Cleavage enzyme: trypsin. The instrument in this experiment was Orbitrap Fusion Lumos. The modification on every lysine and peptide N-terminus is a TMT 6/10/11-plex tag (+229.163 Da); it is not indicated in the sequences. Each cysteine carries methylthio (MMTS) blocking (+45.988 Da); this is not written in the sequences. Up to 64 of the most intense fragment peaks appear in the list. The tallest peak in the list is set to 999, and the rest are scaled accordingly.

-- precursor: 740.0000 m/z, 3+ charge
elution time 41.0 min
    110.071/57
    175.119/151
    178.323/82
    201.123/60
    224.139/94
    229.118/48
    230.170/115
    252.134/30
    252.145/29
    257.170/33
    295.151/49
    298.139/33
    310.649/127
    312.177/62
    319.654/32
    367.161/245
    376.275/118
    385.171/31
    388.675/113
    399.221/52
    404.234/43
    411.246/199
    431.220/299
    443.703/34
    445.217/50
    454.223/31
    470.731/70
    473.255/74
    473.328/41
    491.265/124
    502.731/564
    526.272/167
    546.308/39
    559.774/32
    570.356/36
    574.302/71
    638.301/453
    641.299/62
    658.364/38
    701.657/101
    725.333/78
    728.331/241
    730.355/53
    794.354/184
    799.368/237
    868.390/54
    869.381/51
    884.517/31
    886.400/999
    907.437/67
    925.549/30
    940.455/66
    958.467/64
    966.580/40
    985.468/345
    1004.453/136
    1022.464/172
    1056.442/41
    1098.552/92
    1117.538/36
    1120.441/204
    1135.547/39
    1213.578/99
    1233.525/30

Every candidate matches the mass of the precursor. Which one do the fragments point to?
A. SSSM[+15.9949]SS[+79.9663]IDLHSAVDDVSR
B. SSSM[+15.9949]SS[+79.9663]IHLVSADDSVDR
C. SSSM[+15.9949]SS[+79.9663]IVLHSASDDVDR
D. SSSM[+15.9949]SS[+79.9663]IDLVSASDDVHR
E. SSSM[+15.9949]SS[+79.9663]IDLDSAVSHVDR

D - SSSM[+15.9949]SS[+79.9663]IDLVSASDDVHR.

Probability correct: 0.98
Labelled peaks: [(886.400, "y8"), (638.301, "b4"), (985.468, "y9"), (728.331, "y6"), (799.368, "y7"), (1120.441, "b8"), (411.246, "y3"), (794.354, "b6-H3PO4"), (1022.464, "b8-H3PO4"), (526.272, "y4"), (175.119, "y1"), (491.265, "b3"), (230.170, "whole tag"), (1213.578, "y11"), (1098.552, "y10"), (725.333, "b5"), (473.255, "b3-H2O"), (574.302, "b4-CH4SO"), (907.437, "b7-H3PO4"), (641.299, "y5"), (312.177, "y2"), (201.123, "ID-CO internal"), (110.071, "imm H"), (868.390, "y8-H2O"), (869.381, "y8-NH3"), (295.151, "y2-NH3"), (229.118, "ID internal"), (404.234, "b2"), (1056.442, "b8-CH4SO"), (1135.547, "b9-H3PO4"), (443.703, "y8^2"), (1233.525, "b9")]